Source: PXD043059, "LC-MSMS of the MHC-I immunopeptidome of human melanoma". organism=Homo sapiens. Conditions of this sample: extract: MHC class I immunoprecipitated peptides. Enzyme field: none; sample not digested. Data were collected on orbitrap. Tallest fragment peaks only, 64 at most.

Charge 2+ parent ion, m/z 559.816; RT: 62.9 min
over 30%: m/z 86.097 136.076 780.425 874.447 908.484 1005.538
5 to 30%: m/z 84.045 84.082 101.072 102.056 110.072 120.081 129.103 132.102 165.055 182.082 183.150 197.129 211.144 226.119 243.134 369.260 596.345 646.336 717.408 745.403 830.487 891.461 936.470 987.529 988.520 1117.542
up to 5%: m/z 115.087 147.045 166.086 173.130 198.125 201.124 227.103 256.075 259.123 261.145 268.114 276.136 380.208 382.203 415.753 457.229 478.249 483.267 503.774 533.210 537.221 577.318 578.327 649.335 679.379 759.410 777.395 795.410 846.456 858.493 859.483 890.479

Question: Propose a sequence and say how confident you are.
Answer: LPQTRYVEL (confidence 0.99)

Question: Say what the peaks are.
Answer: {"84.045": "imm. E-18", "86.097": "imm. L/I", "101.072": "imm. Q", "102.056": "imm. E", "132.102": "y1", "136.076": "imm. Y", "183.150": "a2", "198.125": "int(PQ-28)", "211.144": "b2", "226.119": "int(PQ)", "243.134": "y2-18", "261.145": "y2", "380.208": "b6^2+", "382.203": "y6-17^2+", "483.267": "int(PQTR)", "596.345": "b5", "679.379": "y5", "745.403": "int(PQTRYV)", "759.410": "b6", "780.425": "y6", "830.487": "a7", "858.493": "b7", "890.479": "y7-18", "891.461": "y7-17", "908.484": "y7", "987.529": "b8", "988.520": "y8-17", "1005.538": "y8"}

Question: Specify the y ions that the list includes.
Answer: y1, y2, y5, y6, y7 and y8.